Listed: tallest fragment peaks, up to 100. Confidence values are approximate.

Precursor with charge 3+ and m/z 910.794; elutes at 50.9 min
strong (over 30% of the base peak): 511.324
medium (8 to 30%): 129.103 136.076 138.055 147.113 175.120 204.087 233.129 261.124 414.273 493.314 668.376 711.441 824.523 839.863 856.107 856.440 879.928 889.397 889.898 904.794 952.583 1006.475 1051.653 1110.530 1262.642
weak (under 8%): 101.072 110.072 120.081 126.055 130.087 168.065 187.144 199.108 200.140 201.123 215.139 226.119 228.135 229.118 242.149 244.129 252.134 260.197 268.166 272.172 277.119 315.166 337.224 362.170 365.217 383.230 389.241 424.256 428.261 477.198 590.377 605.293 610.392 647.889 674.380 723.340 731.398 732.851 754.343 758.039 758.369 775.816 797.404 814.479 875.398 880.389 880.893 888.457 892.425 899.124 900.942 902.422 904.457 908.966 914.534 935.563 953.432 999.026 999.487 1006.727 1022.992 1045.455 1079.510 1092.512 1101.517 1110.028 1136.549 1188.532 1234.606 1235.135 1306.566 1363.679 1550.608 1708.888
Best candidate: YPTDKEQNSNEEDKVQLTVPPGIK via the M+1 peak
ID confidence: very likely
Modified residues: none; Chemical formula: C118H189N31O43; Calculated mass: 2728.3556 Da; Share of listed intensity explained: 66%; Cleavages seen: 17 of 23; Source protein: Transport and Golgi organization protein 1 homolog (MIA3, Q5JRA6); Organism: Homo sapiens; Measured neutral mass: 2729.360 Da (M+1 peak); Order taken from the database: E6-E11, P21-G22
Ions assigned: 101.072 (imm. Q), 129.103 (y1-H2O), 130.087 (y1-NH3), 136.076 (imm. Y), 147.113 (y1), 187.144 (internal LT-CO), 199.108 (internal PT), 200.140 (internal VQ-CO), 201.123 (internal TV), 215.139 (internal LT), 228.135 (internal VQ), 233.129 (a2), 242.149 (internal QL), 244.129 (internal DK), 252.134 (internal PPG), 260.197 (y2), 261.124 (b2), 268.166 (internal PGI), 362.170 (b3), 365.217 (internal PPGI), 414.273 (y4), 477.198 (b4), 511.324 (y5), 590.377 (y11^2), 605.293 (b5), 610.392 (y6), 647.889 (y12^2), 711.441 (y7), 775.816 (b13^2), 824.523 (y8), 839.863 (b14^2), 856.107 (y23^3), 856.440 (y23^3 13C), 880.389 (b15-H2O^2), 880.893 (b15-H2O^2 13C), 889.397 (b15^2), 889.898 (b15^2 13C), 904.457 (precursor-H2O^3), 904.794 (precursor-H2O^3 13C), 935.563 (y9-NH3), 952.583 (y9), 953.432 (b16^2), 1045.455 (b9-H2O), 1051.653 (y10), 1101.517 (b19-NH3^2), 1110.028 (b19^2), 1110.530 (b19^2 13C), 1235.135 (y22^2), 1306.566 (b11)

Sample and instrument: The sample originates from Homo sapiens. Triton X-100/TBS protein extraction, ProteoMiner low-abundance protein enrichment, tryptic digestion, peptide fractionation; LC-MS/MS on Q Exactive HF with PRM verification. Protease for the digest: trypsin. Which fragmentation method? HCD.